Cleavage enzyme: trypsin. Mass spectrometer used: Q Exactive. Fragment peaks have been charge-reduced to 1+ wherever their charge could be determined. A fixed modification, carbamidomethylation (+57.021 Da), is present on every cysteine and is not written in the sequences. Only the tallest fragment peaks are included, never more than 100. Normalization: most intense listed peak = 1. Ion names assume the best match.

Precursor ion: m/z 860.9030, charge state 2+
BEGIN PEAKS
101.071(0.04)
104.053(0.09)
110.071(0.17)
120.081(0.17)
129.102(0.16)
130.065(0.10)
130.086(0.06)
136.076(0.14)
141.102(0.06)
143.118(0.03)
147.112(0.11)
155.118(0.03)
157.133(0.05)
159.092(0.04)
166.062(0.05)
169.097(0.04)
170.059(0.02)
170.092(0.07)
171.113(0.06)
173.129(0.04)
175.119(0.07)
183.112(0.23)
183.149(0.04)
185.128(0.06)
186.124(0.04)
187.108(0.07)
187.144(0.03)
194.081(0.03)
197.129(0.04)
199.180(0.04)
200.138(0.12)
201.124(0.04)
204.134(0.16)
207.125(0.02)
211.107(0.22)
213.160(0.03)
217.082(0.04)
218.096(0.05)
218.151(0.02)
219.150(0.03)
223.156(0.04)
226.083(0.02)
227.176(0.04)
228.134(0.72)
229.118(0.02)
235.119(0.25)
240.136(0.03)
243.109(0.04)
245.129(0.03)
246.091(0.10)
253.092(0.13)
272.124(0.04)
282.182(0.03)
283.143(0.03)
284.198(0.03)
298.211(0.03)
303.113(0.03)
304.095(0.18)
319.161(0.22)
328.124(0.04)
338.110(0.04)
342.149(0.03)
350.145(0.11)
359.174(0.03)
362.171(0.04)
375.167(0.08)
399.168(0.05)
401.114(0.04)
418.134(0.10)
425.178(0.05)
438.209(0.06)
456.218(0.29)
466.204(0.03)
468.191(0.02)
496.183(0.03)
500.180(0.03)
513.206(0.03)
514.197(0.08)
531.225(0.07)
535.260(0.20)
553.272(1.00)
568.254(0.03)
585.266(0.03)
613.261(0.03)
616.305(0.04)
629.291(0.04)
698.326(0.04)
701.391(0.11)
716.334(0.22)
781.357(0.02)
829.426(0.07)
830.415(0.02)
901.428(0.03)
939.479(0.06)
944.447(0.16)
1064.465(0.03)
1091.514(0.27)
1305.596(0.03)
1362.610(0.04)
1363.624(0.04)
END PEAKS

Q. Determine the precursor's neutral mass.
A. Taking the proton mass 1.00728 off the m/z and then multiplying by 2 gives 1719.791 Da.

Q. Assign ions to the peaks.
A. y1 147.112 | y2 204.134 | y3 319.161 | y4 456.218 | y5 553.272 | y6 716.334 | y7 829.426 | y8 944.447 | y9 1091.514 | y11 1305.596 | b2 228.134 | b3 359.174 | b5 531.225 | y1-18 129.102 | y1-17 130.086 | y2-18 186.124 | y2-17 187.108 | y4-18 438.209 | y5-18 535.260 | y6-18 698.326 | b2-17 211.107 | b3-17 342.149 | b4-17 399.168 | b5-18 513.206 | b5-17 514.197 | b6-17 613.261 | a2 200.138 | int DI-28 201.124 | int PH-28 207.125 | int NM-28 218.096 | int DI 229.118 | int PH 235.119 | int NM 246.091 | int HD 253.092 | int GDV 272.124 | int NMG 303.113 | int MGD 304.095 | int PHD 350.145 | int DVF 362.171 | imm. M 104.053 | imm. H 110.071 | imm. F 120.081 | imm. Y 136.076

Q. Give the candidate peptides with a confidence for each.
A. LNMGDVFDIYPHDGK
Confidence in the match: firm
Competing matches: none found

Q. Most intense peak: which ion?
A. Identity of m/z 553.272: y5 - the last 5 residues (PHDGK), charge 1+.

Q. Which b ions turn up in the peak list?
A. b2, b3 and b5.

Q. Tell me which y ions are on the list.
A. y1, y2, y3, y4, y5, y6, y7, y8, y9 and y11.